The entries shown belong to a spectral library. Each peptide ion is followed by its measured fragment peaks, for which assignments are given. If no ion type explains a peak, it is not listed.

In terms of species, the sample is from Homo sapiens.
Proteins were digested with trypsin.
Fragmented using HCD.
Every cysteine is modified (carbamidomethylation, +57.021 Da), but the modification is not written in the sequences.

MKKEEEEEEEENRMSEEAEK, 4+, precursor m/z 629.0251
102.055 772 imm(E)
104.053 352 imm(M)
129.102 965 y(1)-H2O
130.086 199 b(3) 3+
147.113 477 y(1)
258.145 188 y(2)-H2O
276.154 103 y(2)
347.190 103 y(3)
388.188 146 b(6) 2+
452.709 180 b(7) 2+
453.207 186 b(7) 2+ 13C
517.233 178 b(8) 2+
547.252 395 y(9) 2+
611.766 159 y(10) 2+
623.243 178 y(15) 3+
624.516 790 prec-H2O 4+
624.767 999 prec-NH3 4+
676.289 643 y(11) 2+
740.814 866 y(12) 2+
751.982 186 y(18) 3+
794.680 331 y(19) 3+
795.014 786 y(19) 3+ 13C
805.335 766 y(13) 2+
860.866 118 y(14)-H2O 2+
1019.420 128 b(16) 2+
Confidence in the match: 0.99

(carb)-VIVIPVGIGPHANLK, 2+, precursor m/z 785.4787
110.071 334 imm(H)
115.087 112 a(1)
129.102 140 y(1)-H2O
130.086 98 y(1)-NH3
143.082 197 b(1)
147.113 225 y(1)
169.133 82 internal-PV-CO
185.165 61 internal-IV-CO
197.128 32 internal-PV
213.160 83 internal-IV
228.171 59 a(2)
254.150 35 internal-PVG
256.165 999 b(2)
260.196 71 y(2)
268.166 29 internal-IGP
292.141 24 internal-GPH
327.238 26 a(3)
355.234 442 b(3)
363.177 31 internal-GPHA
679.390 71 y(6)
736.409 130 y(7)
906.518 96 y(9)
1005.576 23 y(10)
1085.617 27 y(11)-NH3
1102.635 274 y(11)
1215.720 43 y(12)
Confidence in the match: 0.99

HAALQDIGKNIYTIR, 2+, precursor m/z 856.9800
110.072 401 imm(H)
136.076 67 imm(Y)
175.119 228 y(1)
181.108 360 a(2)
209.103 999 b(2)
262.129 473 b(3)-H2O
280.141 482 b(3)
365.228 68 a(4)
389.252 94 y(3)
393.224 399 b(4)
521.282 224 b(5)
552.320 96 y(4)
636.318 456 b(6)
665.403 92 y(5)
749.398 109 b(7)
752.928 308 y(13) 2+
753.434 322 y(13) 2+ 13C
779.450 225 y(6)
788.451 316 y(14) 2+
847.976 364 prec-H2O 2+
848.468 472 prec-NH3 2+
964.562 723 y(8)
1077.644 600 y(9)
1192.676 384 y(10)
1193.676 492 y(10) 13C
1320.720 588 y(11)
1433.817 348 y(12)
1504.830 539 y(13)
Confidence in the match: 0.99